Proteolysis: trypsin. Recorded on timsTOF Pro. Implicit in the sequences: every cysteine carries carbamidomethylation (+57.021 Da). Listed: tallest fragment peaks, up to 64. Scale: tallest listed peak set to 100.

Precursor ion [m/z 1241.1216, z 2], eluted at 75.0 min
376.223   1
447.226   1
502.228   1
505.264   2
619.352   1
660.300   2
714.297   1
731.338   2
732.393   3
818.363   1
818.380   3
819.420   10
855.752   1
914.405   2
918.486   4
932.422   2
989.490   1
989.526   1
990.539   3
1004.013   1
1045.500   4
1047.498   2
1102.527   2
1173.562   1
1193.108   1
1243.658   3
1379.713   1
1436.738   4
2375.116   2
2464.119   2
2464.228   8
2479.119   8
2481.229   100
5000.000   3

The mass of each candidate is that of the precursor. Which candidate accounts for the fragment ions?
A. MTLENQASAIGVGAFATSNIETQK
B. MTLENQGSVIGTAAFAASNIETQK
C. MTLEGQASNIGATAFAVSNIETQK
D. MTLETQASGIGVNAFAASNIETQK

C
Looking at matched b and y ions, we get 5 for A, 5 for B, 16 for C and 5 for D.

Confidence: very high, 99%
Interpreted peaks: 376.223 = y3 | 505.264 = y4 | 732.393 = y6 | 819.420 = y7 | 918.486 = y8 | 989.526 = y9 | 1379.713 = y13 | 1436.738 = y14 | 1004.013 = y20++ | 660.300 = b6 | 731.338 = b7 | 818.363 = b8 | 932.422 = b9 | 1045.500 = b10 | 1102.527 = b11 | 1173.562 = b12 | 914.405 = b9-H2O | 2481.229 = p